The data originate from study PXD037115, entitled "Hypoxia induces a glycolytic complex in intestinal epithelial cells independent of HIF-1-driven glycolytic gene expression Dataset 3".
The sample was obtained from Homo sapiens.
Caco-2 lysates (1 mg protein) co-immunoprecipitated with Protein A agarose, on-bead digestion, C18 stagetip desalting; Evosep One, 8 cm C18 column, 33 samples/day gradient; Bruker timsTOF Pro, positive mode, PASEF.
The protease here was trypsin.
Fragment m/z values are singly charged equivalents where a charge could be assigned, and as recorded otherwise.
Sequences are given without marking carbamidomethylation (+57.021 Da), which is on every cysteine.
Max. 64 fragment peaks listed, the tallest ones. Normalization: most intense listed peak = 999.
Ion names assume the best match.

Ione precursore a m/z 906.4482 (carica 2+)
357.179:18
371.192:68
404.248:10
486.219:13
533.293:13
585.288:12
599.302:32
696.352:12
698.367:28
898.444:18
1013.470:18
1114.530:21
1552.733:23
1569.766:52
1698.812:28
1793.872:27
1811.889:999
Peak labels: 404.248: y3; 533.293: y4; 696.352: y5; 1013.470: y8; 1114.530: y9; 1569.766: y13; 1698.812: y14; 371.192: b3; 599.302: b5; 698.367: b6; 1552.733: y13-NH3; 1811.889: precursor; 357.179: internal QLD; 486.219: internal EQLD
First choice: IEQLDVTTSEYEKEK 98%
Elemental formula: C78H126N18O31
Calculated mass: 1810.8836 Da
Error: -1.0 ppm
Share of listed intensity explained: 96%
Bonds covered: 9 of 14
Protein: 60 kDa heat shock protein, mitochondrial (HSPD1, P10809)
Residues: 375-389
Protein's organism: Homo sapiens
Specificity: one end was not made by the enzyme